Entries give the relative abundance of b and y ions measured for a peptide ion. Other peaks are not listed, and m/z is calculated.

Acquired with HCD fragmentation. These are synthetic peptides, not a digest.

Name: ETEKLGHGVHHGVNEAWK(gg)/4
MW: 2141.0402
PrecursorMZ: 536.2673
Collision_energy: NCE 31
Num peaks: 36
231.098 7 b2
259.640 2 y3^2+
261.156 99 y1
398.203 6 b7^2+
409.207 2 b11^3+
428.214 12 b12^3+
447.235 57 y2
461.237 14 b13^3+
476.248 4 b9^2+
488.235 4 b4
495.576 3 y12^3+
499.252 51 b14^3+
527.757 18 y8^2+
542.266 48 b15^3+
544.778 15 b10^2+
565.945 25 b16^3+
601.319 5 b5
613.307 22 b11^2+
627.971 12 b17^3+
637.991 6 y16^3+
641.818 12 b12^2+
645.821 14 y10^2+
647.315 13 y4
671.673 22 y17^3+
674.331 6 y11^2+
691.352 13 b13^2+
748.374 25 b14^2+
761.358 6 y5
771.371 13 y13^2+
795.400 12 b7
812.895 44 b15^2+
848.414 100 b16^2+
860.426 8 y6
941.453 8 b17^2+
951.489 8 b9
1088.548 5 b10

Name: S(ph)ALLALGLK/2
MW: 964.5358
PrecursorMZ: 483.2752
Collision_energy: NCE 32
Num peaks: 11
147.113 10 y1
239.043 5 b2
260.197 4 y2
317.218 15 y3
352.127 13 b3
364.257 4 y7^2+
430.302 15 y4
501.340 46 y5
614.424 100 y6
727.508 22 y7
798.545 5 y8

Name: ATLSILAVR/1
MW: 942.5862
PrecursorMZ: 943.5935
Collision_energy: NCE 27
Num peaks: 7
175.119 100 y1
373.208 16 b4
486.292 26 b5
571.393 10 y5
599.376 19 b6
670.413 25 b7
769.482 15 b8

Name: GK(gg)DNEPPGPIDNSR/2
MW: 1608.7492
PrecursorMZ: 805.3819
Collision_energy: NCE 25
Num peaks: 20
175.119 2 y1
300.167 5 b2
376.194 5 y3
415.194 3 b3
476.746 8 y9^2+
491.221 5 y4
529.237 4 b4
658.279 42 b5
701.358 8 y6
755.332 6 b6
758.379 7 y7
776.871 4 y13^2+
855.432 16 y8
909.406 4 b8
952.485 100 y9
1081.527 7 y10
1119.543 4 b10
1195.570 5 y11
1234.570 2 b11
1310.597 12 y12

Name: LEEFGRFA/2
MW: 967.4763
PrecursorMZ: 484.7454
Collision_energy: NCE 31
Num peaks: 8
237.123 5 y2
243.134 32 b2
299.161 4 y5^2+
372.177 3 b3
450.246 25 y4
597.314 46 y5
726.357 100 y6
855.400 43 y7

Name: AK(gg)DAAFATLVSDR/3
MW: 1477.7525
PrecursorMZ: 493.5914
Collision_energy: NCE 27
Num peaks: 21
175.119 10 y1
238.627 1 y4^2+
290.146 4 y2
295.169 3 y5^2+
314.182 3 b2
345.693 4 y6^2+
359.680 3 b6^2+
377.178 40 y3
395.198 5 b7^2+
429.209 3 b3
445.722 8 b8^2+
476.246 100 y4
500.246 5 b4
571.283 26 b5
589.330 34 y5
690.378 29 y6
718.352 24 b6
761.415 9 y7
789.389 13 b7
890.437 11 b8
1003.521 2 b9

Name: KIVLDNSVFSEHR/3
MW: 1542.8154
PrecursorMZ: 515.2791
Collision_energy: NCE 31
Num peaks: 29
156.593 1 y2^2+
175.119 14 y1
242.186 3 b2
264.630 4 y4^2+
312.178 22 y2
338.164 20 y5^2+
341.255 5 b3
342.208 1 b6^2+
385.724 5 b7^2+
387.698 3 y6^2+
431.214 2 y7^2+
441.220 9 y3
454.339 5 b4
488.236 2 y8^2+
528.253 47 y4
545.749 3 y9^2+
569.366 8 b5
602.291 5 y10^2+
651.826 7 y11^2+
675.321 100 y5
683.409 10 b6
708.367 2 y12^2+
770.441 22 b7
774.389 9 y6
861.421 3 y7
869.509 6 b8
975.464 2 y8
1090.491 3 y9
1203.575 2 y10